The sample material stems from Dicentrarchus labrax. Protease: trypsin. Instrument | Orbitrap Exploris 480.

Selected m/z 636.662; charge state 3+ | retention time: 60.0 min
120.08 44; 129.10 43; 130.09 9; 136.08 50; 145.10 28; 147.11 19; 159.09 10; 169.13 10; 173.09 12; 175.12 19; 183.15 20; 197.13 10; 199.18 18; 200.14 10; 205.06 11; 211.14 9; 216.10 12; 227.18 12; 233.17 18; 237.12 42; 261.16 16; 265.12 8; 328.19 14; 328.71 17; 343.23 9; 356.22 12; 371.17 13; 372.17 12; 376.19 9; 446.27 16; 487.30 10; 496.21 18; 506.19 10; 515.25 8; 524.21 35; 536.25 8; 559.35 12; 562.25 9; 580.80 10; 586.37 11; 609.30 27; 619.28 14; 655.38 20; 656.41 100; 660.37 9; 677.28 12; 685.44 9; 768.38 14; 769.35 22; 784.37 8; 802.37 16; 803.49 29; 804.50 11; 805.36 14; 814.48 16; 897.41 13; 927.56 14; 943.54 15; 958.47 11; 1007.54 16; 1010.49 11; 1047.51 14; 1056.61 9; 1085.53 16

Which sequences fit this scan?
1. AKM[Oxidation]EGTPAVGM[Oxidation]FPLTLGR: 0.99

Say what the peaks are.
175.12	y1
446.27	y4
559.35	y5
656.41	y6
328.71	y6^2
803.49	y7
1007.54	y9
200.14	b2
802.37	b8
958.47	b10
328.19	y3-17
943.54	y9-64
784.37	b8-18
120.08	immonium F